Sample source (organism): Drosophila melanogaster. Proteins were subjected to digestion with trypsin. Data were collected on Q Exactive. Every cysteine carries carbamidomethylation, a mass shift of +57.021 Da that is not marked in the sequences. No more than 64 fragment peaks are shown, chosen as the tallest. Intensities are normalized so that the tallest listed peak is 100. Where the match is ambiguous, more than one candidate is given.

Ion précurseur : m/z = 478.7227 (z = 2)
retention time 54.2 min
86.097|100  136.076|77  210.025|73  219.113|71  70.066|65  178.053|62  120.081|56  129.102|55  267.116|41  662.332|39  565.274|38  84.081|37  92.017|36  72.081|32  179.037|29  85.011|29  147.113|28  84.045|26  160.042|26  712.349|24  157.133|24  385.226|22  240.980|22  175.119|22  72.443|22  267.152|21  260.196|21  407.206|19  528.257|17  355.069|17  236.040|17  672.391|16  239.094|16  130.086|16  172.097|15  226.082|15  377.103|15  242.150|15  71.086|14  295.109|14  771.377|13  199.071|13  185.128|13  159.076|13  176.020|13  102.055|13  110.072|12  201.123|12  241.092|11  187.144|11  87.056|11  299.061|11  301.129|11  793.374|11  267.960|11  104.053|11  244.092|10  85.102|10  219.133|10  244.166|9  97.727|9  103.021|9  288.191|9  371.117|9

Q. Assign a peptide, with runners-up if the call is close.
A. YMATDDLK
Confidence in the match: 99%

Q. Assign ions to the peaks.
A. 84.081: imm(K-NH3); 86.097: imm(L/I); 104.053: imm(M); 129.102: y1-H2O; 130.086: y1-NH3; 136.076: imm(Y); 147.113: y1; 260.196: y2; 267.116: a2; 295.109: b2; 662.332: y6; 793.374: y7

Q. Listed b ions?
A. b2.